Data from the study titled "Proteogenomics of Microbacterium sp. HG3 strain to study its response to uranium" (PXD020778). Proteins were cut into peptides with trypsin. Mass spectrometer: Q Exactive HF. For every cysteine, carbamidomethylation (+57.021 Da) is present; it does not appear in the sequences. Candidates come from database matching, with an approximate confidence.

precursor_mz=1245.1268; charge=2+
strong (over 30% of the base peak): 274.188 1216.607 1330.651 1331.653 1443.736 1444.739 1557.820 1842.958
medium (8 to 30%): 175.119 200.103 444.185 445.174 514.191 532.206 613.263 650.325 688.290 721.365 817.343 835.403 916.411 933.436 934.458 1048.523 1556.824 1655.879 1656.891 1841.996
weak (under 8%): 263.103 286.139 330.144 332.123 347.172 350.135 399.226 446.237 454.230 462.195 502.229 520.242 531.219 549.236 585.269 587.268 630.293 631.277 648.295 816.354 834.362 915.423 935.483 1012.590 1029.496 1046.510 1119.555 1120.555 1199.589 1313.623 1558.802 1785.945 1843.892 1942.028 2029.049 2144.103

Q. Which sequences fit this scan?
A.
- QAFDSVGEVLLNPANVNAGFGDVR - firm, 99%

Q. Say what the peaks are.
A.
| m/z | ion |
|---|---|
| 175.12 | y1 |
| 274.19 | y2 |
| 446.24 | y4 |
| 650.33 | y6 |
| 721.37 | y7 |
| 835.40 | y8 |
| 1048.52 | y10 |
| 1119.56 | y11 |
| 1216.61 | y12 |
| 1330.65 | y13 |
| 1443.74 | y14 |
| 1556.82 | y15 |
| 1655.88 | y16 |
| 200.10 | b2 |
| 347.17 | b3 |
| 462.20 | b4 |
| 549.24 | b5 |
| 648.30 | b6 |
| 834.36 | b8 |
| 933.44 | b9 |
| 1046.51 | b10 |
| 1199.59 | y12-NH3 |
| 1313.62 | y13-NH3 |
| 330.14 | b3-NH3 |
| 444.19 | b4-H2O |
| 445.17 | b4-NH3 |
| 531.22 | b5-H2O |
| 532.21 | b5-NH3 |
| 630.29 | b6-H2O |
| 631.28 | b6-NH3 |
| 688.29 | b7-NH3 |
| 816.35 | b8-H2O |
| 817.34 | b8-NH3 |
| 915.42 | b9-H2O |
| 916.41 | b9-NH3 |
| 1029.50 | b10-NH3 |
| 263.10 | FD internal |
| 286.14 | VGE internal |
| 332.12 | FDS-H2O internal |
| 350.14 | FDS internal |
| 399.23 | GEVL internal |
| 1120.56 | y11 isotope |
| 1331.65 | y13 isotope |
| 1444.74 | y14 isotope |
| 1557.82 | y15 isotope |
| 1656.89 | y16 isotope |